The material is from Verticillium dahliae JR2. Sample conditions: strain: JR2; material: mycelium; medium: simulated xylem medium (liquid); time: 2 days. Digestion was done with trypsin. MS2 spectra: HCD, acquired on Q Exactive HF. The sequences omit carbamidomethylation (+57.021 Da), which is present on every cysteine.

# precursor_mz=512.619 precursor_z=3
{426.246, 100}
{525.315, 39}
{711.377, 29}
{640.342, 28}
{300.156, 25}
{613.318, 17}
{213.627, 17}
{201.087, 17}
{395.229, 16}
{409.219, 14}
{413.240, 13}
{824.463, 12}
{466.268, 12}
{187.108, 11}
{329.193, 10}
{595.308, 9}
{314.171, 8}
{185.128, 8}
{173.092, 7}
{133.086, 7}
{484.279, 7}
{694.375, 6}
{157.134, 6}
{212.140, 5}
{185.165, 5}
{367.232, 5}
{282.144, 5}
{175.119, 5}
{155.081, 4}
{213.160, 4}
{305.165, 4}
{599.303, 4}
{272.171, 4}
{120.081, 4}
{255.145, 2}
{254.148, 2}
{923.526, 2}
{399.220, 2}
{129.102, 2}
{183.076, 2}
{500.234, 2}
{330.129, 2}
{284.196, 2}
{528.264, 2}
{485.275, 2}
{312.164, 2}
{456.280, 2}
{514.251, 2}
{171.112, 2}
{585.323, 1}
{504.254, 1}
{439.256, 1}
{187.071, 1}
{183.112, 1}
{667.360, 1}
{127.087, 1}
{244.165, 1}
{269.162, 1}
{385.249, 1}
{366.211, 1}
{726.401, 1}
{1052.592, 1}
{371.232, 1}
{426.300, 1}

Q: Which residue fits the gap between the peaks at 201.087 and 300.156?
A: The residue matching the gap of 99.069 is valine (V), residue mass 99.068.

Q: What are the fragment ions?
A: y1 (175.12), y2 (272.17), y3 (329.19), y4 (426.25), y4++ (213.63), y5 (525.32), y6 (640.34), y7 (711.38), y8 (824.46), y9 (923.53), b2 (201.09), b3 (300.16), b4 (413.24), b5 (484.28), b6 (613.32), y2-NH3 (255.15), y3-NH3 (312.16), y4-NH3 (409.22), b2-H2O (183.08), b3-H2O (282.14), b4-H2O (395.23), b5-H2O (466.27), b6-H2O (595.31), b7-H2O (694.38), a2 (173.09), a5 (456.28), a6 (585.32), int(PG-CO) (127.09), int(PG) (155.08), int(LA-CO) (157.13), int(AV) (171.11), int(LA) (185.13), int(VL-CO) (185.17), int(AD) (187.07), int(VL) (213.16), int(VPG) (254.15), int(AVL) (284.20), int(LAE) (314.17)

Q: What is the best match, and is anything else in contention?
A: EAVLAEVLADVPGPR
Match confidence: high, 99%

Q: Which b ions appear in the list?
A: b2, b3, b4, b5 and b6.

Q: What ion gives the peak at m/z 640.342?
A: Ion y6 is the peak at m/z 640.342: the last 6 residues (DVPGPR), charge 1+.

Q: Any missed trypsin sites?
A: Zero missed sites.

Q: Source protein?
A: Glutathione S-transferase kappa (BJF96_g9173, A0AA44WB96), residues 135 to 149.